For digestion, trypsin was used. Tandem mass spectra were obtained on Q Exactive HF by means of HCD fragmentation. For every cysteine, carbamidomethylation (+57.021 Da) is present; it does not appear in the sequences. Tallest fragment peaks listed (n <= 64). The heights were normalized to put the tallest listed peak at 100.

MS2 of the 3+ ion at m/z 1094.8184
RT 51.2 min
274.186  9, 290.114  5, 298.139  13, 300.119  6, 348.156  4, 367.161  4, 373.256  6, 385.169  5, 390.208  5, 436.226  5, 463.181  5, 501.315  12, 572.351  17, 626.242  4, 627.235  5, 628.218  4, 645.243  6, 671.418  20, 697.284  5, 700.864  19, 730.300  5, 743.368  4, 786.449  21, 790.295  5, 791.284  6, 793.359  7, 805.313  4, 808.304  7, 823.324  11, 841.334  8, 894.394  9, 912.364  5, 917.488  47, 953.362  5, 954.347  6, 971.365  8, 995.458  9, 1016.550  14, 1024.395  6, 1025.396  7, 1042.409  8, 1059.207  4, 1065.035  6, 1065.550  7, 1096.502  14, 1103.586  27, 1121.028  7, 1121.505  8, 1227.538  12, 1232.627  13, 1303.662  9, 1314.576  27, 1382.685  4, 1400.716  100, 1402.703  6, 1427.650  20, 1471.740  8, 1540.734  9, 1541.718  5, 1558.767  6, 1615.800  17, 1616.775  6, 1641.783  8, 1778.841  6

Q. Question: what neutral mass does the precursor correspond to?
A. The m/z less the proton mass (1.00728), all multiplied by 3, is 3281.433 Da.

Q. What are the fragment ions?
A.
y2 274.186
int PAE 298.139
int PDS 300.119
y3 373.256
int PAES 385.169
int PDSY 463.181
y4 501.315
y5 572.351
int PDSYY 626.242
b7-H2O 627.235
b7-NH3 628.218
b7 645.243
y6 671.418
y13(2+) 700.864
y7 786.449
b8-H2O 790.295
b8-NH3 791.284
b8 808.304
y8 917.488
b9-H2O 953.362
b9-NH3 954.347
b9 971.365
y9 1016.550
b10-H2O 1024.395
b10-NH3 1025.396
b10 1042.409
y10 1103.586
y21(2+) 1121.028
y11 1232.627
y12 1303.662
y13-H2O 1382.685
y13 1400.716
y14 1471.740
y15 1558.767
y16 1615.800
y17 1778.841

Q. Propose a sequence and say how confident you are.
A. {"GANDESAYYAPDSYYGSAPAESVMDVAQVVR": 0.99}

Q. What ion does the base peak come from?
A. That peak, m/z 1400.716, is y13: the last 13 residues (PAESVMDVAQVVR), charge 1+.

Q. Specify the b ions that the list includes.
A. b7, b8, b9 and b10.

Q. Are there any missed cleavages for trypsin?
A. It has none.

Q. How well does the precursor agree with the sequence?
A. m/z calculated: 1094.8226. Resulting error: -3.8 ppm.